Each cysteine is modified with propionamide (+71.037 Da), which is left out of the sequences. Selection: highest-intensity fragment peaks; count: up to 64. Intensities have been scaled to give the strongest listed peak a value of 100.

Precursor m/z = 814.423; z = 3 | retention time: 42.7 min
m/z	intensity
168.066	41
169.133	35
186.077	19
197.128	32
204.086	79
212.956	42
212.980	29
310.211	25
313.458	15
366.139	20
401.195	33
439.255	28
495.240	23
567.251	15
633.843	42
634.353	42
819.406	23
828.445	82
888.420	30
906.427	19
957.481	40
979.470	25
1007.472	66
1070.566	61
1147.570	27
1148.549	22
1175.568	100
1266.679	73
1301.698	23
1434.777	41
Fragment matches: y8 = 828.445, y9 +E = 957.481, y10 +I = 1070.566, y12 +PV = 1266.679, y12++ = 633.843, y14 +PA = 1434.777, b8 = 819.406, b9 +S = 906.427, b10 +T = 1007.472, b12 +PA = 1175.568, b8-H2O++ = 401.195, b9-H2O = 888.420, b10-H2O++ = 495.240, a10 = 979.470, a12 = 1147.570, internal PV-CO = 169.133, internal PV = 197.128, internal PVI = 310.211, internal PVIE = 439.255
Call: RSSTSQTASTPAPVIEPAEAIEAK
Probability: 90%
Mods: none
Molecular formula: C103H173N29O39
Theoretical neutral mass: 2440.2445 Da
Matched intensity: 70%
Cleavages seen: 7 of 23
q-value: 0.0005
Taxon: Bos taurus
Measured neutral mass: 2440.247 Da
Residues whose order the peaks leave open: R1-A8, P11-A12, P13-V14, P17-K24

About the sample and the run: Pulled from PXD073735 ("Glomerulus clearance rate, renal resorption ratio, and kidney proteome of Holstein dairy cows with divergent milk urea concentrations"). The biological material was derived from Bos taurus. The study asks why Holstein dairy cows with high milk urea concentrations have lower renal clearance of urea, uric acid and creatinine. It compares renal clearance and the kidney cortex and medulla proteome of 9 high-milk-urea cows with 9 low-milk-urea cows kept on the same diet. Conditions of this sample: strain: German Holstein; material: kidney cortex and medulla; medium: total mixed ration, 15% crude protein. Cleavage enzyme: trypsin. The measurements were made on Q Exactive HF.